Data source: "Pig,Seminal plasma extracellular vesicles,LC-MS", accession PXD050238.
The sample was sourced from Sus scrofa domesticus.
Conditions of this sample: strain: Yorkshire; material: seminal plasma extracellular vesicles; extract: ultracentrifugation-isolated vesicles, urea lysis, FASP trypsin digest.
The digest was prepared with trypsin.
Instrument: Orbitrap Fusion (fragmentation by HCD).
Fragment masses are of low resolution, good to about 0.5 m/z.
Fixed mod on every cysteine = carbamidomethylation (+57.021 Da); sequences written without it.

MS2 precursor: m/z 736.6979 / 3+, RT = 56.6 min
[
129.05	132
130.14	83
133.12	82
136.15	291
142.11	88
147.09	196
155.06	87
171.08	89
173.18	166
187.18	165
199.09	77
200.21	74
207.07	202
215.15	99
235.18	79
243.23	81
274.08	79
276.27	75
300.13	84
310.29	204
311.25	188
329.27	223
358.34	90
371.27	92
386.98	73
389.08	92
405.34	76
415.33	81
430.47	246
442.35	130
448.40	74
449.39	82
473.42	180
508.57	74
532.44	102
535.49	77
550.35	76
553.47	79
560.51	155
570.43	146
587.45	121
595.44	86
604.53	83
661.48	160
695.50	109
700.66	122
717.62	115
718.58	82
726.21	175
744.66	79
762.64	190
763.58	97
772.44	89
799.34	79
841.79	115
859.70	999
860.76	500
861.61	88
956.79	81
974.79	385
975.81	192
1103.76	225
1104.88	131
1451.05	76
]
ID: ITNLQFTSSLEDPTTSYYK
Estimated probability: 99%
PTMs: none
Elemental formula: C99H150N22O35
Monoisotopic mass: 2207.0634 Da
Error: +3.8 ppm
Bond coverage: 14 of 18
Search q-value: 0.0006
Residues the ladder does not order: I1-T2, T7-L10
Marked peaks: 136.15 (Imm-Y); 147.09 (y1); 187.18 (a2); 215.15 (b2); 310.29 (y2); 329.27 (b3); 430.47 (y7++); 442.35 (b4); 473.42 (y3); 560.51 (y4); 570.43 (b5); 661.48 (y5); 717.62 (b6); 744.66 (y6-H2O); 762.64 (y6); 763.58 (y6 iso1); 859.70 (y7); 860.76 (y7 iso1); 974.79 (y8); 975.81 (y8 iso1); 1103.76 (y9); 1104.88 (y9 iso1)